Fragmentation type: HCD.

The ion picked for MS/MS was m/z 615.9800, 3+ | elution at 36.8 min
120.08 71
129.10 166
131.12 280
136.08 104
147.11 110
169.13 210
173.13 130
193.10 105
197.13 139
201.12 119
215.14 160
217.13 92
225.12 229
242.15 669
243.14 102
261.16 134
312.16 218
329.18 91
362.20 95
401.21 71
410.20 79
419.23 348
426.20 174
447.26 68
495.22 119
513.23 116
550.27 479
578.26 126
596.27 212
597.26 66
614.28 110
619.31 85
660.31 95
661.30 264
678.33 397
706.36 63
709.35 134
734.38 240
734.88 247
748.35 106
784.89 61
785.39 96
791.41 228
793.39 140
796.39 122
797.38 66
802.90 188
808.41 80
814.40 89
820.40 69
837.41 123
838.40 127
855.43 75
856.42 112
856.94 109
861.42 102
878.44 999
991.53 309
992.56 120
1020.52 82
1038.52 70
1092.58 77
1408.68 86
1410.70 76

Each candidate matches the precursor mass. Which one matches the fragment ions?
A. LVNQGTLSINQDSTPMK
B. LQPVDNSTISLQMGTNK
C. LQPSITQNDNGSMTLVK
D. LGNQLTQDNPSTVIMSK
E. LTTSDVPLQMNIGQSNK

Option B, LQPVDNSTISLQMGTNK. Matching b and y ions: 2 for A, 14 for B, 3 for C, 1 for D and 3 for E.

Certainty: very likely, 90%
Interpreted peaks:
878.44  y8
242.15  b2
550.27  y5
678.33  y6
419.23  y4
991.53  y9
661.30  y6-NH3
225.12  b2-NH3
791.41  y7
312.16  internal PVD
169.13  internal PV-CO
802.90  y15^2
426.20  internal PVDN
129.10  y1-H2O
215.14  internal TI
197.13  internal PV
261.16  y2
173.13  internal IS-CO
838.40  b8-NH3
837.41  b8-H2O
201.12  internal IS
513.23  internal PVDNS
147.11  y1
614.28  internal PVDNST
861.42  y8-NH3
362.20  y3
660.31  y6-H2O
329.18  internal SLQ
1408.68  y13
1092.58  y10
1410.70  b13-NH3
855.43  b8
401.21  y4-H2O